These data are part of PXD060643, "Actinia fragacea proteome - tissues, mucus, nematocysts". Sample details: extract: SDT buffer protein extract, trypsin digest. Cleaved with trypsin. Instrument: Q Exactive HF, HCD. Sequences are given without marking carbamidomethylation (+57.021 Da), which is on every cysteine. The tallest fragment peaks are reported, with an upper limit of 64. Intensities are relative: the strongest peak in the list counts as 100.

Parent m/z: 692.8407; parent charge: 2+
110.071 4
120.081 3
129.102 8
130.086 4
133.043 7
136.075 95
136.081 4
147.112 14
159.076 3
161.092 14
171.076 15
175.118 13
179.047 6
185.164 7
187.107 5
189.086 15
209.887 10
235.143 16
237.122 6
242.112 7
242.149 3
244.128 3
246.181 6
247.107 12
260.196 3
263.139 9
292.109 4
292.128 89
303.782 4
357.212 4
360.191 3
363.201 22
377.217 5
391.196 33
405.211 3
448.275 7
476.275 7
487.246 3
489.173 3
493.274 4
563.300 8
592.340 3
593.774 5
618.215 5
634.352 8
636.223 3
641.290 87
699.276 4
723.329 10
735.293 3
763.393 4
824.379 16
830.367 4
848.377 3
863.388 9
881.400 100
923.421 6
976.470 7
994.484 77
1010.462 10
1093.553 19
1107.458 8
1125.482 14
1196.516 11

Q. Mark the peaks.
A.
129.102 y1-H2O
130.086 y1-NH3
133.043 immonium C(cam)
136.075 immonium Y
147.112 y1
159.076 int GT
161.092 int ST-CO
171.076 int ST-H2O
189.086 int ST
235.143 int YV-CO
246.181 y2
263.139 int YV
292.128 b3
357.212 y3-H2O
363.201 a4
391.196 b4
476.275 y4
563.300 y5
723.329 y6
824.379 y7
863.388 y8-H2O
881.400 y8
976.470 y9-H2O
994.484 y9
1010.462 b10
1093.553 y10

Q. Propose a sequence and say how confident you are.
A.
  GAYVIGTCSTEVK (confidence 99%)

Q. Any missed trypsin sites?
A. There are none.

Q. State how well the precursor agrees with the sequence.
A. The expected m/z is 692.8425, making the error -2.6 ppm.

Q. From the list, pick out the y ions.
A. y1, y2, y4, y5, y6, y7, y8, y9 and y10.

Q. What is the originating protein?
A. Uncharacterized protein LOC116307088 (LOC116307088, A0A6P8J0U0, Actinia tenebrosa), residues 195 to 207.